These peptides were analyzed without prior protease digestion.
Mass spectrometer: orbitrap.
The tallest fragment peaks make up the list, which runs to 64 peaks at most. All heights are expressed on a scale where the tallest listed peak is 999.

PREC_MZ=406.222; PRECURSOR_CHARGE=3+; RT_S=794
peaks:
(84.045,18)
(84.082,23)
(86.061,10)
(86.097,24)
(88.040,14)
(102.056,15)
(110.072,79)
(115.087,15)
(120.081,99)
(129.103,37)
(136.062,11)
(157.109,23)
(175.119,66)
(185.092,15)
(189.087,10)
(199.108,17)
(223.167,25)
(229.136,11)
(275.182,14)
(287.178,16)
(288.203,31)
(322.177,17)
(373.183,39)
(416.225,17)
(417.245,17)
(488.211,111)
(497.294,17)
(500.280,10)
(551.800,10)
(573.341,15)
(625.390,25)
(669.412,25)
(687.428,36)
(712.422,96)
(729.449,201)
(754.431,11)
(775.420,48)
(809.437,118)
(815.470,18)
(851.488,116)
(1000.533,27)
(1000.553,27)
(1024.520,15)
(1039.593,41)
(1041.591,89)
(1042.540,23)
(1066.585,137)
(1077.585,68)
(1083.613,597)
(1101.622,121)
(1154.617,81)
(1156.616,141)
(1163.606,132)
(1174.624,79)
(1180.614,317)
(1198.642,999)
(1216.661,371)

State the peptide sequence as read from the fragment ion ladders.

For the precursor at m/z 406.222 in charge state 3+, the neutral mass is 1215.644 Da.

Take water plus a proton (19.018) as the start and read the y series from the C-terminus:
y1 175.119: +156.101 = R
y2 288.203: +113.084 = L/I
y3 417.245: +129.042 = E
y4 573.341: +156.096 = R
y5 729.449: +156.108 = R
y? 1101.622: +372.173 = perhaps W + W
Taking the last y ion from MH+ leaves 115.03 = D

b series (read from the N-terminus; start 1.007, a proton):
b? 373.183: +372.176 = perhaps W + W
b? 488.211: +115.028 = D
b? 1042.540: +554.329 = a gap (residues unknown)
Last b ion to whole peptide (MH+, less water): 156.10 = R

Across the two ladders, b 373.183 to the complement of y 1101.622: 257.15 = a gap that could be E + K, or R + T

The steps fix D{257.15}DRRELR, where a mass stands for residues that they leave open. I and L are not distinguished.

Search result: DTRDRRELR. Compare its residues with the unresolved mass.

The gap of 257.15 is TR, calculated 257.149.
The peptide's calculated mass is 1215.643 Da.

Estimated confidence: 99%
Peak labels: 1083.613 is y8-H2O, 729.449 is y5, 1101.622 is y8, 488.211 is b4, 712.422 is y5-NH3, 175.119 is y1, 373.183 is b3, 288.203 is y2, 86.097 is immonium L/I, 1042.540 is b8, 157.109 is y1-H2O, 84.045 is immonium E-H2O, 417.245 is y3, 287.178 is y4++, 1024.520 is b8-H2O, 102.056 is immonium E, 573.341 is y4, 88.040 is a1, 189.087 is a2